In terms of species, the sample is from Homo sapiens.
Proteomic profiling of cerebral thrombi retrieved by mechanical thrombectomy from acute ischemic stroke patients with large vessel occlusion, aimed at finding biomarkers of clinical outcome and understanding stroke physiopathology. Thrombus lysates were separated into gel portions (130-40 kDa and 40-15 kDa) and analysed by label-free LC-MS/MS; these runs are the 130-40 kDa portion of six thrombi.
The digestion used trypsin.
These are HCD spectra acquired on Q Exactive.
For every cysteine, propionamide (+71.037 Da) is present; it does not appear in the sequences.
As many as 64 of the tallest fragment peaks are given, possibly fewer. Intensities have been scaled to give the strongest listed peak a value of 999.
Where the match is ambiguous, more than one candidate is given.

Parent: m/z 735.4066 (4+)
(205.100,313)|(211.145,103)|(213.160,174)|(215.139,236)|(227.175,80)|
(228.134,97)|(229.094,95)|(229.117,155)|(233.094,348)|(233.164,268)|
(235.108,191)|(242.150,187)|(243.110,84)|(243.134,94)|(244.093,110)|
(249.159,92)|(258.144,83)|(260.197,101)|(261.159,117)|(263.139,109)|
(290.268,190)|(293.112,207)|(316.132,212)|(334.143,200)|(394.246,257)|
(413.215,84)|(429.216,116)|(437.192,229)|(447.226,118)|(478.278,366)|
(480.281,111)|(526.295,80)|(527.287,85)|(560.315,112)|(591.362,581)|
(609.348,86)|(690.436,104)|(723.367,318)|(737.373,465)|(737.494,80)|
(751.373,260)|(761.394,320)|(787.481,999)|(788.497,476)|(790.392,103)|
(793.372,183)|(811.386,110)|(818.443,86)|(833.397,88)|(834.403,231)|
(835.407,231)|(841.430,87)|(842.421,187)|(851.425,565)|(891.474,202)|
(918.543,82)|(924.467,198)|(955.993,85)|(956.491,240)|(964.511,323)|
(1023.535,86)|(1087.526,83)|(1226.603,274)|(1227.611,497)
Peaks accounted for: y4 (478.278) | y5 (591.362) | y6 (690.436) | y7 (787.481) | y7^2 (394.246) | b2 (211.145) | b8 (811.386) | b9 (924.467) | b10 (1023.535) | b17^2 (891.474) | b8-18 (793.372) | int(ADF) (334.143) | int(ADFL) (447.226)
Candidates, best first:
1. IPPDSEATLVLVGRADFLEQPVLGFVR, fairly confident, 90%
Modified residues: none; Chemical formula: C135H216N34O39; Theoretical neutral mass: 2937.5964 Da; Bonds covered: 9 of 26; From protein: Band 3 anion transport protein (SLC4A1, P02730); Location: 220-246; Measured neutral mass: 2937.597 Da